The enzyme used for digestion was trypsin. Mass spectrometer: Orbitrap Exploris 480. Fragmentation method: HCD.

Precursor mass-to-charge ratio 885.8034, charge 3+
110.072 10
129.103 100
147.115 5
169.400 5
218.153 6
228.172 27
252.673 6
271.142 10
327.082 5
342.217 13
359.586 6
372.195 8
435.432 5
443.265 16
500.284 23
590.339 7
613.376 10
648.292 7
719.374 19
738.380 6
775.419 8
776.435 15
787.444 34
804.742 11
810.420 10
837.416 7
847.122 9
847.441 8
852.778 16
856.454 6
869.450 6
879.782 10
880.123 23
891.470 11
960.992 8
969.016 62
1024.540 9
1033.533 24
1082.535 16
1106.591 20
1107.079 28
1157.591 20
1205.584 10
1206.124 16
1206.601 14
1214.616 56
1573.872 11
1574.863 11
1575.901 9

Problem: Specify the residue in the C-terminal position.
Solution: K, that is, lysine.

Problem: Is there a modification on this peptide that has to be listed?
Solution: No modifications to list.

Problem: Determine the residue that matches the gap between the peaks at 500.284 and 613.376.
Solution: Subtraction gives 113.092, which matches the residue mass of leucine or isoleucine (L/I) (113.084).

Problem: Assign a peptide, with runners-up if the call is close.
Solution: VKNTFEPEHPGTVISKDYIGPQAK
Estimated probability: 99%

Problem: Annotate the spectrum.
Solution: 110.072 is immonium H; 129.103 is y1-H2O; 147.115 is y1; 218.153 is y2; 228.172 is b2; 342.217 is b3; 443.265 is b4; 500.284 is y5; 590.339 is b5; 613.376 is y6; 719.374 is b6; 775.419 is b14^2+; 776.435 is y7; 787.444 is y15^2+; 810.420 is b15-NH3^2+; 847.441 is y16-NH3^2+; 852.778 is y23^3+; 879.782 is precursor-H2O^3+; 880.123 is precursor-NH3^3+; 891.470 is y8; 969.016 is y18^2+; 1024.540 is y19-H2O^2+; 1033.533 is y19^2+; 1082.535 is b9; 1106.591 is y10; 1107.079 is b20^2+; 1157.591 is y21^2+; 1205.584 is y22-H2O^2+; 1206.124 is y22-NH3^2+; 1214.616 is y22^2+; 1573.872 is y15; 1574.863 is y15 13C